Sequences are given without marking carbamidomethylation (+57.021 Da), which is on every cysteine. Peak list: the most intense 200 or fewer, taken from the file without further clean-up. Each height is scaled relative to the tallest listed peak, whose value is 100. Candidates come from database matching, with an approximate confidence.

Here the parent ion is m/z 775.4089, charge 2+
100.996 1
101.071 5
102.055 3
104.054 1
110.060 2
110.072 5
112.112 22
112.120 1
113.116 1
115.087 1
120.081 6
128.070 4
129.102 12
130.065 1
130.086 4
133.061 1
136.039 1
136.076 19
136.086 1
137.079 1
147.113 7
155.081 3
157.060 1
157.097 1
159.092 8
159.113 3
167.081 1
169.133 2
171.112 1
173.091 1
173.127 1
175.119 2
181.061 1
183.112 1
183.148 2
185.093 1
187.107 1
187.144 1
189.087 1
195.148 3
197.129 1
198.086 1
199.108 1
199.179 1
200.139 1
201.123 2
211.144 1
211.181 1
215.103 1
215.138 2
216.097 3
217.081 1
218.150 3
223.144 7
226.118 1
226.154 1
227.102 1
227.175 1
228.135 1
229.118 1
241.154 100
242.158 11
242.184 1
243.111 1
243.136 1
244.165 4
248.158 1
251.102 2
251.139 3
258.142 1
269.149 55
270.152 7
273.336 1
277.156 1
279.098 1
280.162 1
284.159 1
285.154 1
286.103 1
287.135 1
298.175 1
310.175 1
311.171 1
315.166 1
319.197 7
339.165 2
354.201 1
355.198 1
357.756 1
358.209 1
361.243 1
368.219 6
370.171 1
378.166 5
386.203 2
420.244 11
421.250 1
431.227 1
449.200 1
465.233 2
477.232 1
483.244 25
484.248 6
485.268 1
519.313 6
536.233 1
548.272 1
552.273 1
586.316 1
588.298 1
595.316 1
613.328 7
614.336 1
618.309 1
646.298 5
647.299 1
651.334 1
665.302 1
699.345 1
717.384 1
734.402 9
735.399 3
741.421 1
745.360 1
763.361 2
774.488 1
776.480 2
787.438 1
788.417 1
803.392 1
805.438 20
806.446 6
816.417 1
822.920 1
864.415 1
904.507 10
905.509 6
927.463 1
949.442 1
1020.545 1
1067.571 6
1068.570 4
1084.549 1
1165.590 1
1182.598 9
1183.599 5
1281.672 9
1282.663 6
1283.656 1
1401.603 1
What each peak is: 101.071 imm. Q, 102.055 imm. E, 128.070 a1, 129.102 y1-H2O, 130.086 y1-NH3, 136.076 imm. Y, 137.079 imm. Y isotope, 147.113 y1, 155.081 internal-TA-H2O, 171.112 internal-VA, 173.091 internal-TA, 187.107 internal-VD-CO, 198.086 internal-SQ-H2O, 200.139 y2-H2O, 201.123 y2-NH3, 215.103 internal-VD, 216.097 internal-SQ, 218.150 y2, 228.135 internal-QV, 241.154 a2, 242.158 a2 isotope, 251.102 internal-DY-CO, 251.139 b2-H2O, 269.149 b2, 270.152 b2 isotope, 279.098 internal-DY, 287.135 internal-ASQ, 315.166 internal-SQV, 319.197 y3, 368.219 b3, 378.166 internal-VDY, 386.203 internal-VASQ, 420.244 y4, 421.250 y4 isotope, 449.200 internal-DYVA, 465.233 b4-H2O, 477.232 internal-VDYV, 483.244 b4, 484.248 b4 isotope, 519.313 y5, 734.402 y7, 735.399 y7 isotope, 788.417 y8-NH3, 805.438 y8, 806.446 y8 isotope, 816.417 b7, 904.507 y9, 905.509 y9 isotope, 1067.571 y10, 1068.570 y10 isotope, 1182.598 y11, 1183.599 y11 isotope, 1281.672 y12
Possible sequences:
* [Delta:H(2)C(2)]-EIVDYVASQVTTAK [90%]
Modified residues: an acetaldehyde adduct on the N-terminus; Calculated monoisotopic mass: 1548.8035 Da; Backbone bonds with an ion: 11 of 13; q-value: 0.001; Precursor neutral mass: 1548.803 Da

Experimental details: The protease here was trypsin. Precursors were fragmented using HCD; instrument: Q Exactive.